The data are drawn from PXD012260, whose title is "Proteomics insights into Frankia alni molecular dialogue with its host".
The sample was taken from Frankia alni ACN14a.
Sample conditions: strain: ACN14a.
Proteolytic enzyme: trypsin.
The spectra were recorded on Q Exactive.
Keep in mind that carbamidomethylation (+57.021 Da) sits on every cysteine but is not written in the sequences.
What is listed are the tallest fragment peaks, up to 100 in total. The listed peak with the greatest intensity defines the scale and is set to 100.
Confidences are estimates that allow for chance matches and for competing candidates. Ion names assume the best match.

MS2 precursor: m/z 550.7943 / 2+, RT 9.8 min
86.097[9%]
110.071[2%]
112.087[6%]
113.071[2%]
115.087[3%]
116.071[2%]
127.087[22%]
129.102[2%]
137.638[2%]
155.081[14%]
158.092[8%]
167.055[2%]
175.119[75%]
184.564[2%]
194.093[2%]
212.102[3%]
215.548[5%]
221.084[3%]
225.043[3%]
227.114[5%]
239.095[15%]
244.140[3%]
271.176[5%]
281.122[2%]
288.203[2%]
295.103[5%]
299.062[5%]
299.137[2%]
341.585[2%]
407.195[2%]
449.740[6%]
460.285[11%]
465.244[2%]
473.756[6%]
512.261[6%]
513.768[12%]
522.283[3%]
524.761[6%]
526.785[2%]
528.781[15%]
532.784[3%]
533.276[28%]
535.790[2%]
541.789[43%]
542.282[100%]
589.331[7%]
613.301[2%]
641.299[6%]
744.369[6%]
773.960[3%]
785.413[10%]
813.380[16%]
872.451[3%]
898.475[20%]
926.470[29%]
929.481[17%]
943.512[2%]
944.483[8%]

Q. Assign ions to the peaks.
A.
175.119 → y(1) +R
288.203 → y(2) +I
460.285 → y(4) +TA
589.331 → y(5) +E
473.756 → y(9)(2+)
522.283 → y(10)(2+) +P
155.081 → b(2) +GP
212.102 → b(3) +G
299.137 → b(4) +S
512.261 → b(6) +GR
641.299 → b(7) +E
813.380 → b(9) +TA
407.195 → b(9)(2+)
926.470 → b(10) +I
158.092 → y(1)-17
271.176 → y(2)-17
872.451 → y(8)-17
929.481 → y(9)-17
465.244 → y(9)-17(2+)
513.768 → y(10)-17(2+)
194.093 → b(3)-18
281.122 → b(4)-18
127.087 → a(2)
613.301 → a(7)
898.475 → a(10)
541.789 → precursor-18(2+)
542.282 → precursor-17(2+)
86.097 → immonium L/I
112.087 → immonium R-17

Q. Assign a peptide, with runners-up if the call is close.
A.
* GPGSGRETAIR | 0.99